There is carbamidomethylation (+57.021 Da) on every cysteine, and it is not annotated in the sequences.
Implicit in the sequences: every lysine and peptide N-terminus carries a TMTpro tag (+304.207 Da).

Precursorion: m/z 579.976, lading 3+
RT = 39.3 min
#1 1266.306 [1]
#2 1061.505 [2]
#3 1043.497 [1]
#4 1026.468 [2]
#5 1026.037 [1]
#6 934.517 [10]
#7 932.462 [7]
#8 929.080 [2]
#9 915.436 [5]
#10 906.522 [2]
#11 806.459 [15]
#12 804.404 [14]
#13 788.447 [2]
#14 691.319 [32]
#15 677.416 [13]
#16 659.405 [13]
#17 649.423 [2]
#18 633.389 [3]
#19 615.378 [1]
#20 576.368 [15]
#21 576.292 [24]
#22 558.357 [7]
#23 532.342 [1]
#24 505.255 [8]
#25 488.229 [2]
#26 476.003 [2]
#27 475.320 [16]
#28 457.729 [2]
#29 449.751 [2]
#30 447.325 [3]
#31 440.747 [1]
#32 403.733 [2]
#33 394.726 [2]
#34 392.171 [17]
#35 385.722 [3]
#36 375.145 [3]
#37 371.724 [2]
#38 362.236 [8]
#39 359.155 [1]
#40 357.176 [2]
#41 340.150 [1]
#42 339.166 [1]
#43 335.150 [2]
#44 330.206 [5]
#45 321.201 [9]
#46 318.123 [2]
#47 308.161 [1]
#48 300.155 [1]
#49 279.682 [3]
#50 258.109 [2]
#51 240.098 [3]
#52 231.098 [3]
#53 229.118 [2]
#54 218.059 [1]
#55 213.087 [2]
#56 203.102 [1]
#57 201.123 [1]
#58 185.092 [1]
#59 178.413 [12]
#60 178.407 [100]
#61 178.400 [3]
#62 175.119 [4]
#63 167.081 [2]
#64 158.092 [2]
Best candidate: GITTEQLDALGCR (99%)
Modifications: only the fixed ones | Chemical formula: C66[13C]7H125N19[15N]2O25S | Calculated monoisotopic mass: 1736.9052 Da | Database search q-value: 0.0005 | Order taken from the database: none
Fragment annotation:
#1 1266.306 [1] unassigned
#2 1061.505 [2] y9
#3 1043.497 [1] y9-H2O
#4 1026.468 [2] unassigned
#5 1026.037 [1] unassigned
#6 934.517 [10] b6
#7 932.462 [7] y8
#8 929.080 [2] unassigned
#9 915.436 [5] y8-NH3
#10 906.522 [2] a6
#11 806.459 [15] b5
#12 804.404 [14] y7
#13 788.447 [2] b5-H2O
#14 691.319 [32] y6
#15 677.416 [13] b4
#16 659.405 [13] b4-H2O
#17 649.423 [2] a4
#18 633.389 [3] unassigned
#19 615.378 [1] unassigned
#20 576.368 [15] b3
#21 576.292 [24] y5
#22 558.357 [7] b3-H2O
#23 532.342 [1] unassigned
#24 505.255 [8] y4
#25 488.229 [2] y4-NH3
#26 476.003 [2] unassigned
#27 475.320 [16] b2
#28 457.729 [2] y8-H2O++
#29 449.751 [2] unassigned
#30 447.325 [3] a2
#31 440.747 [1] unassigned
#32 403.733 [2] unassigned
#33 394.726 [2] unassigned
#34 392.171 [17] y3
#35 385.722 [3] unassigned
#36 375.145 [3] y3-NH3
#37 371.724 [2] unassigned
#38 362.236 [8] b1
#39 359.155 [1] TEQ internal
#40 357.176 [2] QLD internal
#41 340.150 [1] unassigned
#42 339.166 [1] unassigned
#43 335.150 [2] y2
#44 330.206 [5] unassigned
#45 321.201 [9] unassigned
#46 318.123 [2] y2-NH3
#47 308.161 [1] unassigned
#48 300.155 [1] LDA internal
#49 279.682 [3] unassigned
#50 258.109 [2] EQ internal
#51 240.098 [3] EQ-H2O internal
#52 231.098 [3] TE internal
#53 229.118 [2] LD internal
#54 218.059 [1] GC internal
#55 213.087 [2] TE-H2O internal
#56 203.102 [1] TT internal
#57 201.123 [1] LD-CO internal
#58 185.092 [1] TT-H2O internal
#59 178.413 [12] unassigned
#60 178.407 [100] unassigned
#61 178.400 [3] unassigned
#62 175.119 [4] y1
#63 167.081 [2] unassigned
#64 158.092 [2] y1-NH3

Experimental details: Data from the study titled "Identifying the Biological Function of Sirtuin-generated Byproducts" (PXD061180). Species sampled: Homo sapiens. Experimental condition: strain: HCT116; material: cell lysate; extract: soluble fraction after 48-58 °C heat gradient; multiplexed treatments: water control, O-acetyl-ADP-ribose, ADP-ribose, nicotinamide, NAD, AMP (1 mM each). Peptides were produced with trypsin as the protease. Instrument: Orbitrap Fusion Lumos, HCD.